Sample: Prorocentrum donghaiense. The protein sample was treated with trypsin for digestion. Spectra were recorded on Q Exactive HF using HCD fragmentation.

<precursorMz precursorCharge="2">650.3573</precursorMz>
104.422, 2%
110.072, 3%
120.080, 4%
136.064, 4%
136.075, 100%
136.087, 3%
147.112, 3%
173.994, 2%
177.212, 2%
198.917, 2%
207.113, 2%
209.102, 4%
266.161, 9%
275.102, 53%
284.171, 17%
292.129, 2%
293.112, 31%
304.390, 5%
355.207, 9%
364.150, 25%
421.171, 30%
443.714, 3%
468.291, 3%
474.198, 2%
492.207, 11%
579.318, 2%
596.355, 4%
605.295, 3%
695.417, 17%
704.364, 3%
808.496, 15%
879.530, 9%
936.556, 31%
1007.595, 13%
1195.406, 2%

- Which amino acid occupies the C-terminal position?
  K = lysine.

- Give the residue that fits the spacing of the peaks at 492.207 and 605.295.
  Taking the difference yields 113.088, in agreement with leucine or isoleucine (L/I), residue mass 113.084.

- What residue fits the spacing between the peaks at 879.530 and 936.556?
  The step is 57.026; glycine (G) has residue mass 57.021 and matches it.

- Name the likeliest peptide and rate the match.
  1. [Acetyl]-SYAGALVQLAHK	confident

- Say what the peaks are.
  110.07: imm. H, 136.08: imm. Y, 147.11: y1, 209.10: internal AH, 266.16: y2-H2O, 275.10: b2-H2O, 284.17: y2, 292.13: internal YAG, 293.11: b2, 355.21: y3, 364.15: b3, 421.17: b4, 468.29: y4, 474.20: b5-H2O, 492.21: b5, 579.32: y5-NH3, 596.36: y5, 605.30: b6, 695.42: y6, 704.36: b7, 808.50: y7, 879.53: y8, 936.56: y9, 1007.60: y10

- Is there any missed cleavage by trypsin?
  Zero.